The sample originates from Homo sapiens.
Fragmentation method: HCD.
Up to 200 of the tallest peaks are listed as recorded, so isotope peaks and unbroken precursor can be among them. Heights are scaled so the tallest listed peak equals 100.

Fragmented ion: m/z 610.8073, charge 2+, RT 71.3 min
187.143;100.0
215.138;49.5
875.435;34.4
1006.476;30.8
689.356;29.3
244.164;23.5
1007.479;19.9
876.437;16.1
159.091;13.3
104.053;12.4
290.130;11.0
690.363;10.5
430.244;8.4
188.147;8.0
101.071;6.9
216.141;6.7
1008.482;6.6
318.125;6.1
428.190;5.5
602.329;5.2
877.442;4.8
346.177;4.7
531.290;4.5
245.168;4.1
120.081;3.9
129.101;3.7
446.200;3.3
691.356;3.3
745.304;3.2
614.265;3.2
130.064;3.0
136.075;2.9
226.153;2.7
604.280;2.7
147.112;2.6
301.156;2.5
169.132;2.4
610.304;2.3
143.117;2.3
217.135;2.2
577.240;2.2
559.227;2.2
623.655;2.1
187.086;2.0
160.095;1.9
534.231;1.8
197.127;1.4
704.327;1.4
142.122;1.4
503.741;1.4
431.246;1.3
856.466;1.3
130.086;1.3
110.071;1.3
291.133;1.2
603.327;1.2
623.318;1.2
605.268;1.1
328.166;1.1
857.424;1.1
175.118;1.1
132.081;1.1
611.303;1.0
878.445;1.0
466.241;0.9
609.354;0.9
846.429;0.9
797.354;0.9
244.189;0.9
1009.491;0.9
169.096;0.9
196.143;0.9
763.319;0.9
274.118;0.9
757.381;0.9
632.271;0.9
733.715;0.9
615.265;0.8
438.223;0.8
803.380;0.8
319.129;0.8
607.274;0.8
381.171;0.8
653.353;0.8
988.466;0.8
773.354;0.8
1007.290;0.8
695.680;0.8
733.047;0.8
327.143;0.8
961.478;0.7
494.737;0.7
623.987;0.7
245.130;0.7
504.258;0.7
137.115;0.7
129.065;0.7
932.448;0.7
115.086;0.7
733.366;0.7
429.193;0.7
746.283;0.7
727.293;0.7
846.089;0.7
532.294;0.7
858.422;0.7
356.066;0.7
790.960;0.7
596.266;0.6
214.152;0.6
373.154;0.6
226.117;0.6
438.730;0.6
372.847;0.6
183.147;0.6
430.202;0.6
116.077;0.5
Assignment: TLMWSATWPK
Posterior probability: 99%
Modifications: none; Chemical formula: C58H85N13O14S; Calculated monoisotopic mass: 1219.6060 Da; Error: -4.8 ppm; Observed mass: 1219.600 Da
Peak identities:
m/z 147.112: y1
m/z 244.164: y2
m/z 430.244: y3
m/z 531.290: y4
m/z 602.329: y5
m/z 689.356: y6
m/z 875.435: y7
m/z 438.223: y7^2
m/z 1006.476: y8
m/z 503.741: y8^2
m/z 215.138: b2
m/z 346.177: b3
m/z 129.101: y1-H2O
m/z 130.086: y1-NH3
m/z 226.153: y2-H2O
m/z 857.424: y7-H2O
m/z 988.466: y8-H2O
m/z 494.737: y8-H2O^2
m/z 197.127: b2-H2O
m/z 328.166: b3-H2O
m/z 773.354: b7-H2O
m/z 187.143: a2
m/z 217.135: internal-LM-CO
m/z 245.130: internal-LM
m/z 274.118: internal-WS
m/z 290.130: internal-MW-CO
m/z 318.125: internal-MW
m/z 446.200: internal-WSAT
m/z 104.053: imm M
m/z 159.091: imm W
m/z 160.095: imm W isotope
m/z 188.147: a2 isotope
m/z 216.141: b2 isotope
m/z 245.168: y2 isotope
m/z 291.133: internal-MW-CO isotope
m/z 319.129: internal-MW isotope
m/z 431.246: y3 isotope
m/z 532.294: y4 isotope
m/z 603.327: y5 isotope
m/z 690.363: y6 isotope
m/z 858.422: y7-H2O isotope
m/z 876.437: y7 isotope
m/z 877.442: y7 2nd isotope
m/z 878.445: y7 3rd isotope
m/z 1007.479: y8 isotope
m/z 1008.482: y8 2nd isotope
m/z 1009.491: y8 3rd isotope